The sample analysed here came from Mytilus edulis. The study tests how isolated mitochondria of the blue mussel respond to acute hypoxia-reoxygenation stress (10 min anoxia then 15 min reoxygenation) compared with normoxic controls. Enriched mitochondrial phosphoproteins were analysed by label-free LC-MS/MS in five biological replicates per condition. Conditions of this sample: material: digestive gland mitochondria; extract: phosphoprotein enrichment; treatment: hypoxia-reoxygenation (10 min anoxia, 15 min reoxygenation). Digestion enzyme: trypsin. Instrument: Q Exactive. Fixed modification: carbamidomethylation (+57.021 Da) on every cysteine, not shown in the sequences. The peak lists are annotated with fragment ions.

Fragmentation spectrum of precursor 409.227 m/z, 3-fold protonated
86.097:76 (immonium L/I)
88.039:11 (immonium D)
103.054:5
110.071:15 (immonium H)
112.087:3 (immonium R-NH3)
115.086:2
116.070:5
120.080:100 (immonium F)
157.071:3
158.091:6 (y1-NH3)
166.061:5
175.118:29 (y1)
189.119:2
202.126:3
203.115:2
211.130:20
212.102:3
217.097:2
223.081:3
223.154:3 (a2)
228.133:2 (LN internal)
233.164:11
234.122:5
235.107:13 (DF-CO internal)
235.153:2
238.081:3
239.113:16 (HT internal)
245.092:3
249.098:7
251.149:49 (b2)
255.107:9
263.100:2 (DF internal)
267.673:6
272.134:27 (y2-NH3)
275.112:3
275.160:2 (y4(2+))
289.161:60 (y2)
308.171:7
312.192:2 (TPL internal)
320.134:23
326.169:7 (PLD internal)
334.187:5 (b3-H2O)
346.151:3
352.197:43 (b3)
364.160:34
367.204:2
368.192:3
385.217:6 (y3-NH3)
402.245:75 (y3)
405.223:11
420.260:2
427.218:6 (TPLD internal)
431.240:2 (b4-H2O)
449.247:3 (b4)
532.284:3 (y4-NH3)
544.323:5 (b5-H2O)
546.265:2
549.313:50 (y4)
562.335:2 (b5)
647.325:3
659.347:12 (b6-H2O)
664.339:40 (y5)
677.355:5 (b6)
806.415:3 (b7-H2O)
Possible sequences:
* LHTPLDFLNR | secure
Modifications: none
Chemical formula: C56H88N16O15
Explained intensity: 78%
Protein: Potassium channel subfamily K member 9,Potassium channel subfamily K member 10,Potassium channel subfamily K member 16 (MEDL_19329, A0A8S3RDV3)
Protein positions: 200-209
Protein's organism: Mytilus edulis